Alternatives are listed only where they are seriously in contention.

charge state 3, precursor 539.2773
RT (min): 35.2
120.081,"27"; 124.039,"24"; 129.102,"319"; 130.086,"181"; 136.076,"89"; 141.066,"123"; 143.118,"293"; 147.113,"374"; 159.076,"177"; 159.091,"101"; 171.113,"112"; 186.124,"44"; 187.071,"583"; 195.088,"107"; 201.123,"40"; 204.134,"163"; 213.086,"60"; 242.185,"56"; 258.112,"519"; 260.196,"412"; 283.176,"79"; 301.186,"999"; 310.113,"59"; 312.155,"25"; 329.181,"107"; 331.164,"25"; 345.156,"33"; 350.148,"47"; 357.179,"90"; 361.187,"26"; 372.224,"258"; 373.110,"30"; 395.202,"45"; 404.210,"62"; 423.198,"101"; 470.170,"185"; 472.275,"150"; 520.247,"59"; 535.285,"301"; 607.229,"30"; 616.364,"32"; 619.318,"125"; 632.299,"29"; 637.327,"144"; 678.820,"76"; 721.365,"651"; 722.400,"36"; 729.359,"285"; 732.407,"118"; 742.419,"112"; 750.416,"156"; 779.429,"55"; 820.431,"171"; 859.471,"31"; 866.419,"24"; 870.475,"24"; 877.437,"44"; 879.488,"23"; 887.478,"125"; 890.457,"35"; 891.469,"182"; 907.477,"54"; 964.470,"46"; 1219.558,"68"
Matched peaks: 147.113 -> y1 +K; 260.196 -> y2 +I; 472.275 -> y4 +PD; 632.299 -> y5 +C[+57.0215]; 729.359 -> y6 +P; 866.419 -> y7 +H; 195.088 -> b2 +HG; 310.113 -> b3 +D; 423.198 -> b4 +I; 637.327 -> b6 +IT; 750.416 -> b7 +I; 887.478 -> b8 +H; 678.820 -> b12(2+); 129.102 -> y1-H2O; 130.086 -> y1-NH3; 242.185 -> y2-H2O; 619.318 -> b6-H2O; 732.407 -> b7-H2O; 395.202 -> a4; 470.170 -> internal PC[+57.0215]PD
Sequence: HGDIITIHPC[+57.0215]PDIK (90%)
Modified residues: carbamidomethylation on C10
Molecular formula: C71H114N20O21S
Precursor mass error: -5.4 ppm
Bonds covered: 10 of 13
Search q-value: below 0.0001
Protein: CDC48 protein (SMACR_00109, A0A8S8ZNS3)
Organism: Sordaria macrospora
Measured neutral mass: 1614.810 Da
Residues whose order the peaks leave open: H1-G2, I5-T6, P11-D12
Probably mixed in: GEAVWYAPGK/2 at m/z 539.27, with 187.071 -> b2; 204.134 -> y2; 301.186 -> y3; 357.179 -> b4; 372.224 -> y4; 535.285 -> y5; 721.365 -> y6; 820.431 -> y7; 891.469 -> y8

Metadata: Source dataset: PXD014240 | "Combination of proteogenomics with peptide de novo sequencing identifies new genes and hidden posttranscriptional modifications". The analysed material came from Sordaria macrospora. Digest: trypsin.